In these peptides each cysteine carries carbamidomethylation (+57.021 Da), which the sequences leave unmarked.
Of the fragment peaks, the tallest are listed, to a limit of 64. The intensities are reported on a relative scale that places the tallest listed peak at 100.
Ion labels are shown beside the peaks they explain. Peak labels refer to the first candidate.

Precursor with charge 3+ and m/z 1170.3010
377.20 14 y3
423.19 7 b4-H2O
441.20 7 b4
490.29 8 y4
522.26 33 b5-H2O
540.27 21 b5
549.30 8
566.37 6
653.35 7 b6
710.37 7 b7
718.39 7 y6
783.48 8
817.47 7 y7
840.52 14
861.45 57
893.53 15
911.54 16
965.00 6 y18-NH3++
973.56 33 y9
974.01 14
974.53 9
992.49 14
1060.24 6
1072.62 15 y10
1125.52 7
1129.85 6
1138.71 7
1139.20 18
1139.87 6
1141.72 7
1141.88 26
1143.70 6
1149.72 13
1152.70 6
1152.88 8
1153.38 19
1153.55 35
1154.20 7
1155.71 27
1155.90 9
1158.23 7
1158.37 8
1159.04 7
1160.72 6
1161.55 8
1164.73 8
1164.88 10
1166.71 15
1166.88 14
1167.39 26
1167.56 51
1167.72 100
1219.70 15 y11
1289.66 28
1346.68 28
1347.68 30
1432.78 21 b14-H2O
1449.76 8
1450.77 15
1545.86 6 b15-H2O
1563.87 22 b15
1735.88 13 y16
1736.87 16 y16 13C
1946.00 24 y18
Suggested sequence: [Gln->pyro-Glu]-QVETVLGAKPLVMTLPIGTENDFVGVVDILTEK
Confidence: fairly confident, 90%
Mods: cyclisation to pyroglutamate on the N-terminus
Calculated mass: 3507.8786 Da
Precursor mass error: +0.7 ppm
Explained intensity: 28%
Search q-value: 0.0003
Protein's organism: Synechocystis sp.
Observed mass: 3507.881 Da
Order not fixed by the main ion series: Q1-T4, A8-L15, P16-I17, G18-D22, G25-V26, D28-I29, T31-K33

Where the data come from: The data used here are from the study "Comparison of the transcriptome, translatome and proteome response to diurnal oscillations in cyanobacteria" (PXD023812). The sample derives from Synechocystis sp. PCC 6803 substr. GT-I. Conditions of this sample: strain: PCC 6803 substrain GT-I; material: cells; medium: BG-11; setting: turbidostat photobioreactor, artificial day-night light regime, 7% CO2. Enzyme used for proteolysis: trypsin. Instrument and fragmentation method: Q Exactive HF, HCD.